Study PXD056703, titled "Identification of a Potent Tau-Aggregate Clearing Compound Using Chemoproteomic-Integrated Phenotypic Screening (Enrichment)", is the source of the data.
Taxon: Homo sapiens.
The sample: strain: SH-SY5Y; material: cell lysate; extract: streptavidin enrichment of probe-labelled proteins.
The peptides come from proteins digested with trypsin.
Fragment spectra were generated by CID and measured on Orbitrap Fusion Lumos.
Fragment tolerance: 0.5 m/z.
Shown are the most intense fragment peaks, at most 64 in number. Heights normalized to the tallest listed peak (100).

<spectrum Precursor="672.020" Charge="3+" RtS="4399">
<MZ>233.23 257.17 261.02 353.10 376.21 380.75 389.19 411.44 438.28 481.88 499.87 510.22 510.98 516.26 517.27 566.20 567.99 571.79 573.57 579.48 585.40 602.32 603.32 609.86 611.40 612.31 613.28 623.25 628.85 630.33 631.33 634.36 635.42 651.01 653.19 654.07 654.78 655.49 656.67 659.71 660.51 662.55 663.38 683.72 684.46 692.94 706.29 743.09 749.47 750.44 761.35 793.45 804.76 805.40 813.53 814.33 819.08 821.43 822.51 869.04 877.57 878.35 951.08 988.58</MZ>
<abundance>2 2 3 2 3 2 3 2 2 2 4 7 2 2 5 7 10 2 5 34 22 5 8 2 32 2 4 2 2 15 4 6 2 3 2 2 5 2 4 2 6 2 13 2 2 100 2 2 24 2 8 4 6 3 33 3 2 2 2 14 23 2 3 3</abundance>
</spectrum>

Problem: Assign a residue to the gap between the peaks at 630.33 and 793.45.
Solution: With a residue mass of 163.06, tyrosine (Y) matches the gap of 163.12.

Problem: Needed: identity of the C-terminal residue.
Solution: Residue: arginine (R).

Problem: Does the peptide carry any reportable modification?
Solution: Yes, the peptide bears a TMT 6/10/11-plex tag on K14.

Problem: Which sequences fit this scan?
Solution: LFQQIYSDGSDEVK(+229.16)R
Est. probability: 0.99

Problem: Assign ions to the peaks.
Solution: 261.02 [b2], 389.19 [b3], 510.22 [y7^2], 517.27 [b4], 567.99 [y8^2], 579.48 [y13-18^3], 585.40 [y13^3], 611.40 [y9^2], 630.33 [b5], 692.94 [y10^2], 749.47 [y11^2], 793.45 [b6], 813.53 [y12^2], 877.57 [y13^2], 951.08 [y14^2]

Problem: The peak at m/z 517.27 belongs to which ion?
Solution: The peak at m/z 517.27 is assigned to b4, which represents the first 4 residues (LFQQ), charge 1+.

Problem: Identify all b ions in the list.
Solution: b2, b3, b4, b5 and b6.

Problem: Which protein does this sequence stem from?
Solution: Protein SGT1 homolog (SUGT1, Q9Y2Z0), residues 312 to 326.

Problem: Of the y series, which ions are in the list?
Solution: y7, y8, y9, y10, y11, y12, y13 and y14.